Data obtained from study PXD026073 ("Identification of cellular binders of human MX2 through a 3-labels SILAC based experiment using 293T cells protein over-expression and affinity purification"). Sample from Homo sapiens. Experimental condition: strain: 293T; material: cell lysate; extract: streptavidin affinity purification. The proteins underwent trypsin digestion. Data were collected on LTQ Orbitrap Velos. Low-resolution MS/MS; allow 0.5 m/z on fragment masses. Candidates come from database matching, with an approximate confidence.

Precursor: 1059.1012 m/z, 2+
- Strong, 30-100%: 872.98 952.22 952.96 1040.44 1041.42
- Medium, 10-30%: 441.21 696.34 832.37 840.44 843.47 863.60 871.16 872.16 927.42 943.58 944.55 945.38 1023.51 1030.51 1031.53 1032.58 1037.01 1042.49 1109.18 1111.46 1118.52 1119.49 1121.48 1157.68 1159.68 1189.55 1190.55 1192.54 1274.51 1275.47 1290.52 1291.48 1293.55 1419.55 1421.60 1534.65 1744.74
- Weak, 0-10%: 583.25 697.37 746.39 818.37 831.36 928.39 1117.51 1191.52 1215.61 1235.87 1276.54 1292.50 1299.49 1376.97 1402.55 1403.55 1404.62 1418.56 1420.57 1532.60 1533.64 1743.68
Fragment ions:
y7 746.39
y8 +P 843.47
y10 +DY 1121.48
y11 +A 1192.54
y12 +T 1293.55
y13 +Q 1421.60
y14 +I 1534.65
y16(2+) +PI 872.98
y17(2+) +C(+57.02) 952.96
b5 583.25
b6 +I 696.34
b10 1111.46
b11 +Y 1274.51
y13-H2O 1403.55
y13-NH3 1404.62
b11+i 1275.47
Plausible peptides:
#1 VLC(+57.02)PIIQTADYPINLAAIK(+4.03) (99%)
Modified residues: carbamidomethylation on C3 and a SILAC label on K19 | Theoretical neutral mass: 2116.1904 Da | Mass error: -1.2 ppm | Observed mass: 2116.188 Da